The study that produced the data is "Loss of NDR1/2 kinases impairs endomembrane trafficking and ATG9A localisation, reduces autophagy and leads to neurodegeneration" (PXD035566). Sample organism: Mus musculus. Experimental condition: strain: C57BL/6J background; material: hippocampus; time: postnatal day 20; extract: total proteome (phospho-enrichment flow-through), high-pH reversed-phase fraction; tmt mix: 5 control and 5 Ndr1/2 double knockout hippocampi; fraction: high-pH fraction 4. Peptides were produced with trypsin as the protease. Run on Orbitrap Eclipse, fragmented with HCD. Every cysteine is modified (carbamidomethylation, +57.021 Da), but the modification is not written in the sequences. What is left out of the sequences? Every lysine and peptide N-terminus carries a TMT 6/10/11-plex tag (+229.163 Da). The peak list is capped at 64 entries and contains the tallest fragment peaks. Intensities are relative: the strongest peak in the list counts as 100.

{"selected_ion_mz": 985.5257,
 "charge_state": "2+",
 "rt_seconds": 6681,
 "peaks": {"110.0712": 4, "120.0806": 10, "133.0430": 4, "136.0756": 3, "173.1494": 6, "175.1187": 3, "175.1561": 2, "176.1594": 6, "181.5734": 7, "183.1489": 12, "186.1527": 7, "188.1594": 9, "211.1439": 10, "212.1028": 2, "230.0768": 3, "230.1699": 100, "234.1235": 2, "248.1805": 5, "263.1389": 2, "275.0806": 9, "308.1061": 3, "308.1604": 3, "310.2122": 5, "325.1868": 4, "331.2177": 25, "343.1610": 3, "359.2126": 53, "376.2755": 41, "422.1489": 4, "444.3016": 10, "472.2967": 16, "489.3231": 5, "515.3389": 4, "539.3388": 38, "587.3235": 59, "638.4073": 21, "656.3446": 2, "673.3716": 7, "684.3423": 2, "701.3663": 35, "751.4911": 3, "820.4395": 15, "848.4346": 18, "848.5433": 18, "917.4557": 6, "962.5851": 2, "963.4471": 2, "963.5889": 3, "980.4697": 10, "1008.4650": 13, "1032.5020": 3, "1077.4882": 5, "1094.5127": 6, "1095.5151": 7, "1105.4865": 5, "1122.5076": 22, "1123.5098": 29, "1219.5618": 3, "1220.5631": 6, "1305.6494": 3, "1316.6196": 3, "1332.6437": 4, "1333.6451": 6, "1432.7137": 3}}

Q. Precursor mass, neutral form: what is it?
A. The value is 1969.037 Da, the product of (m/z − 1.00728) and 2.

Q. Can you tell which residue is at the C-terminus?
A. Residue: lysine (K).

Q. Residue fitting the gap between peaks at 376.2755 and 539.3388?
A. A residue mass of 163.0633, that of tyrosine (Y), matches the observed gap of 163.0633.

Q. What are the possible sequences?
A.
- ELDNFCNPIVYK [99%]

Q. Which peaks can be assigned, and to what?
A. intact tag at 230.1699; b3 at 587.3235; b1 at 359.2126; y1 at 376.2755; y2 at 539.3388; b4 at 701.3663; b7+i at 1123.5098; a1 at 331.2177; b7 at 1122.5076; y3 at 638.4073; b5 at 848.4346; y5 at 848.5433; b2 at 472.2967; a5 at 820.4395; b6 at 1008.4650; internal PI-28 at 183.1489; a2 at 444.3016; a6 at 980.4697; internal PI at 211.1439; immonium F at 120.0806; internal CN at 275.0806; a7+i at 1095.5151; a4 at 673.3716; b9+i at 1333.6451; a7 at 1094.5127; b7-17 at 1105.4865; internal PIV at 310.2122; internal NPI at 325.1868; internal NFC at 422.1489; immonium C(cam) at 133.0430; b9 at 1332.6437; internal DN at 230.0768; b8 at 1219.5618; immonium Y at 136.0756; y4 at 751.4911; internal LDN at 343.1610; internal FC at 308.1061; y6 at 962.5851; internal VY at 263.1389; internal NP at 212.1028; b4-17 at 684.3423

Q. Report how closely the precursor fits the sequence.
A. The calculated m/z equals 985.5265; accordingly, the error equals -0.8 ppm.